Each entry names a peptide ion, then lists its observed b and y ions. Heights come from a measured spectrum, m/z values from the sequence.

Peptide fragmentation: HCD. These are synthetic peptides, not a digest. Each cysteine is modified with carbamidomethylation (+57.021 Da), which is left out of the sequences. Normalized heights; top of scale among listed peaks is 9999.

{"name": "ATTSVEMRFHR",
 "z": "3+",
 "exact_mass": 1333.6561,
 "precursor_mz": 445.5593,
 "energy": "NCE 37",
 "MZ": [173.09,175.12,230.13,312.18,373.70,438.22,438.72,459.25,487.75,531.27,581.79,632.32,875.43],
 "rel": [1999,9999,200,1100,4699,1800,600,1700,2600,5600,5800,1400,200],
 "label": ["b2","y1","y3²⁺","y2","y5²⁺","y6²⁺","b8²⁺","y3","y7²⁺","y8²⁺","y9²⁺","y10²⁺","y6"]}

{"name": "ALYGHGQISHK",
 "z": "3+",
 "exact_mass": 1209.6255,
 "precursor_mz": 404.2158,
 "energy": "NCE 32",
 "MZ": [147.11,185.13,284.17,335.19,371.20,403.72,432.23,484.29,513.76,532.77,542.27,570.30,612.35,669.37,727.35,806.43,863.45,1026.51],
 "rel": [3701,3200,2900,200,3401,9901,5400,1400,7997,200,400,900,500,9999,200,900,1800,100],
 "label": ["y1","b2","y2","y6²⁺","y3","y7²⁺","y8²⁺","y4","y9²⁺","b10²⁺","b5","y10²⁺","y5","y6","b7","y7","y8","y9"]}

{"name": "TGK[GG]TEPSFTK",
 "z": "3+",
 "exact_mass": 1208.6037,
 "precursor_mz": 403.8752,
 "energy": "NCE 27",
 "MZ": [147.11,159.08,201.11,248.16,251.63,290.16,316.16,395.23,401.21,482.26,502.26,526.27,579.31,631.30,708.36,809.40],
 "rel": [900,700,200,1800,200,4799,500,1500,1200,3000,700,300,9999,1000,400,1000],
 "label": ["y1","b2","b3²⁺","y2","b4²⁺","y5²⁺","b5²⁺","y3","b3","y4","b4","y8²⁺","y5","b5","y6","y7"]}

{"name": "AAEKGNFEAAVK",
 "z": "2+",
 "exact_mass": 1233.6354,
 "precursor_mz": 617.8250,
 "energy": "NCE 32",
 "MZ": [143.08,147.11,246.18,272.12,317.22,359.68,388.26,400.22,424.20,457.24,459.72,482.27,495.24,517.30,546.79,571.28,582.31,664.37,718.35,778.41,835.43,847.39,918.43,963.53,989.47,1088.54,1092.57],
 "rel": [4399,6201,3999,1300,1999,100,2800,500,2400,700,2300,5898,500,1100,2500,700,2600,1300,1600,1300,9999,1899,1700,2600,2500,800,1100],
 "label": ["b2","y1","y2","b3","y3","b7²⁺","y4","b4","b8²⁺","b5","b9²⁺","y9²⁺","b10²⁺","y5","y10²⁺","b6","y11²⁺","y6","b7","y7","y8","b8","b9","y9","b10","b11","y10"]}

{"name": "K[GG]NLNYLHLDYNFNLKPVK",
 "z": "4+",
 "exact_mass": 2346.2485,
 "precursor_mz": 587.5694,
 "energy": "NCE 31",
 "MZ": [147.11,246.18,292.71,343.23,349.73,357.19,423.27,470.27,471.33,480.29,496.61,499.26,534.30,555.81,561.82,584.32,584.41,588.65,613.32,619.33,626.67,664.36,675.87,694.85,698.46,701.37,702.38,734.39,744.40,747.38,751.87,800.95,825.41,845.52,860.46,938.97,939.50,959.57,997.52,1053.06,1237.66,1350.74],
 "rel": [5698,700,600,9999,600,1400,1600,1200,3501,500,1999,2099,400,600,1400,1200,3200,500,3200,2400,1500,2900,4099,3501,4399,1000,1800,1300,7499,1999,6498,1200,1899,1300,1300,900,1999,600,400,500,800,300],
 "label": ["y1","y2","y5²⁺","y3","y6²⁺","b2","y7²⁺","b3","y4","y8²⁺","y12³⁺","b7²⁺","y13³⁺","b8²⁺","y9²⁺","b4","y5","y14³⁺","b9²⁺","y10²⁺","y15³⁺","y16³⁺","y11²⁺","b10²⁺","y6","b16³⁺","y17³⁺","b17³⁺","y12²⁺","b5","b11²⁺","y13²⁺","b12²⁺","y7","b6","b14²⁺","y15²⁺","y8","b7","y17²⁺","y10","y11"]}

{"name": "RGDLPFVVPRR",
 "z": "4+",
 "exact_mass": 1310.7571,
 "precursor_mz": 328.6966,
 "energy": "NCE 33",
 "MZ": [175.12,214.13,214.64,313.71,329.16,387.24,428.27,435.77,442.24,527.34,626.41,773.48],
 "rel": [900,300,200,400,9999,900,400,300,500,300,100,100],
 "label": ["y1","b2","y3²⁺","y5²⁺","b3","y6²⁺","y3","y7²⁺","b4","y4","y5","y6"]}

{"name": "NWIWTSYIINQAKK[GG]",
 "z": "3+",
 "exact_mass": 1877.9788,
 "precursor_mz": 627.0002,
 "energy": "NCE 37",
 "MZ": [261.16,301.13,389.25,414.21,460.29,546.31,588.35,600.29,701.34,702.39,815.47,928.56,1091.62,1178.65,1279.70],
 "rel": [3601,7299,5600,6298,5297,600,2300,900,600,9999,7099,2500,900,1500,1100],
 "label": ["y1","b2","y2","b3","y3","y8²⁺","y4","b4","b5","y5","y6","y7","y8","y9","y10"]}

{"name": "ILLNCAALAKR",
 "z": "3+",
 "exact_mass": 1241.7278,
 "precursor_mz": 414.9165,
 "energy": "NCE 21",
 "MZ": [227.18,374.25,395.22,452.25,487.34,508.79,558.37,565.33,629.41,789.44,903.48],
 "rel": [1400,200,300,1500,200,9999,300,3601,300,300,100],
 "label": ["b2","y3","y7²⁺","y8²⁺","y4","y9²⁺","y5","y10²⁺","y6","y7","y8"]}

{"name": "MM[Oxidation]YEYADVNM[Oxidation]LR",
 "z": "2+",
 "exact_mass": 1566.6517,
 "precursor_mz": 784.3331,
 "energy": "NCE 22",
 "MZ": [175.12,279.08,288.20,435.24,442.15,549.28,571.19,645.30,648.35,718.81,734.25,763.38,805.29,834.41,920.32,997.48,1019.38,1126.52,1280.46,1289.58,1393.55],
 "rel": [800,6098,400,400,3000,2400,3501,900,1500,1600,1500,4199,1500,5898,600,6401,700,3701,200,9999,500],
 "label": ["y1","b2","y2","y3","b3","y4","b4","y10²⁺","y5","y11²⁺","b5","y6","b6","y7","b7","y8","b8","y9","b10","y10","b11"]}

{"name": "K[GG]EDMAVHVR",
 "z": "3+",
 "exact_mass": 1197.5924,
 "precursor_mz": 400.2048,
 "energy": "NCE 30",
 "MZ": [175.12,206.13,255.66,274.19,291.18,356.70,372.19,411.25,414.21,478.73,487.21,510.31,581.35,618.26,689.29,712.39,788.36,827.42,956.46],
 "rel": [2099,4399,1300,3300,1000,1600,300,9999,2400,1700,800,4399,3999,500,500,1400,100,1700,1200],
 "label": ["y1","y3²⁺","y4²⁺","y2","y5²⁺","y6²⁺","b2","y3","y7²⁺","y8²⁺","b3","y4","y5","b4","b5","y6","b6","y7","y8"]}

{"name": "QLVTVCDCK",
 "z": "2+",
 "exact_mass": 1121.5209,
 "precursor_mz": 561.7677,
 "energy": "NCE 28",
 "MZ": [147.11,242.15,307.14,341.14,341.22,391.66,422.17,441.20,582.20,681.27,782.32,881.39,994.47],
 "rel": [400,2300,3701,100,1200,1000,1200,500,6601,4199,9999,7997,500],
 "label": ["y1","b2","y2","y5²⁺","b3","y6²⁺","y3","y7²⁺","y4","y5","y6","y7","y8"]}